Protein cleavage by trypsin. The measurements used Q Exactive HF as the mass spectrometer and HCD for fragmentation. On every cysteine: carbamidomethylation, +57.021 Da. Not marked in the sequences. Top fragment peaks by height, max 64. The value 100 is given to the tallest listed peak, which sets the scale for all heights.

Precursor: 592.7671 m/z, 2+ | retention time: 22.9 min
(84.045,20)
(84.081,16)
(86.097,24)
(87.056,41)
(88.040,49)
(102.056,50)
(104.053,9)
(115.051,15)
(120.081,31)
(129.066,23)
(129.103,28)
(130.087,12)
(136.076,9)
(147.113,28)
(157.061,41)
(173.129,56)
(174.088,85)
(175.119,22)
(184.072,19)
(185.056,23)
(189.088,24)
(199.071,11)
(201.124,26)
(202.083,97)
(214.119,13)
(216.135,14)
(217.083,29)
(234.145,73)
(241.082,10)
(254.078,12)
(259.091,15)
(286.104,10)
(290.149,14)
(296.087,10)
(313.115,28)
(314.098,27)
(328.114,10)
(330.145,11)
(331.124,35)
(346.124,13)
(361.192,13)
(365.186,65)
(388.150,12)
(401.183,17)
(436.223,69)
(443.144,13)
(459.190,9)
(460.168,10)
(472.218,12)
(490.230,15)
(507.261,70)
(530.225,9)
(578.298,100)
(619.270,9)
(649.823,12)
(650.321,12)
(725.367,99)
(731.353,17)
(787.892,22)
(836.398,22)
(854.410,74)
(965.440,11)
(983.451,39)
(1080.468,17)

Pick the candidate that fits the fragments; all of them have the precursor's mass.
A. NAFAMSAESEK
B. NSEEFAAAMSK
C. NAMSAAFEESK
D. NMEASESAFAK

B = NSEEFAAAMSK.

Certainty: firm
Explained peaks: 147.113: y1, 234.145: y2, 365.186: y3, 436.223: y4, 507.261: y5, 578.298: y6, 725.367: y7, 854.410: y8, 983.451: y9, 202.083: b2, 331.124: b3, 460.168: b4, 129.103: y1-H2O, 130.087: y1-NH3, 216.135: y2-H2O, 490.230: y5-NH3, 836.398: y8-H2O, 965.440: y9-H2O, 184.072: b2-H2O, 185.056: b2-NH3, 313.115: b3-H2O, 314.098: b3-NH3, 443.144: b4-NH3, 87.056: a1, 174.088: a2, 189.088: int. SE-CO, 199.071: int. SE-H2O, 214.119: int. AAA, 217.083: int. SE, 241.082: int. EE-H2O, 259.091: int. EE, 290.149: int. FAA, 328.114: int. SEE-H2O, 346.124: int. SEE, 84.045: imm. E-H2O, 84.081: imm. K-NH3, 102.056: imm. E, 104.053: imm. M, 120.081: imm. F